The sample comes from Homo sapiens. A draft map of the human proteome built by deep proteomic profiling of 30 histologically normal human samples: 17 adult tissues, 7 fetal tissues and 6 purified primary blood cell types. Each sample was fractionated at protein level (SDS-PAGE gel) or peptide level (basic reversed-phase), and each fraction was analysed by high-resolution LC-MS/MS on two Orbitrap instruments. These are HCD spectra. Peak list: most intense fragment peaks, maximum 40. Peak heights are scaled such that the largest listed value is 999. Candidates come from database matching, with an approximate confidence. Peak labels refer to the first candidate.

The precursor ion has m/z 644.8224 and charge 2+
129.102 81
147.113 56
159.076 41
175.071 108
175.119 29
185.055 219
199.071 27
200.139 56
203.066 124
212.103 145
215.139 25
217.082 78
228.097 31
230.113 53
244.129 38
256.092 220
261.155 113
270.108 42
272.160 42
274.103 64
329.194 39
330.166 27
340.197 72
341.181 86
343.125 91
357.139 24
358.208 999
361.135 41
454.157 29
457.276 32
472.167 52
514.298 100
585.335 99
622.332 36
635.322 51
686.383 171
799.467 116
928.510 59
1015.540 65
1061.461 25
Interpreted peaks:
147.113: y_1
261.155: y_2
358.208: y_3
457.276: y_4
514.298: y_5
585.335: y_6
686.383: y_7
799.467: y_8
928.510: y_9
1015.540: y_10
203.066: b_2
274.103: b_3
361.135: b_4
129.102: y_1-H2O
244.129: y_2-NH3
340.197: y_3-H2O
341.181: y_3-NH3
185.055: b_2-H2O
256.092: b_3-H2O
343.125: b_4-H2O
472.167: b_5-H2O
175.071: a_2
159.076: int SA
199.071: int SE-H2O
212.103: int PN
215.139: int LT
217.082: int SE
230.113: int TAG
330.166: int SEL
Proposed peptide: DSASELTAGVPNK (very strong)
PTMs: none; Formula: C53H89N15O22; Precursor mass error: -0.3 ppm; Share of listed intensity explained: 89%; Cleavages seen: 11 of 12; Protein: Advanced glycosylation end product-specific receptor (AGER, Q15109); Residues: 128-140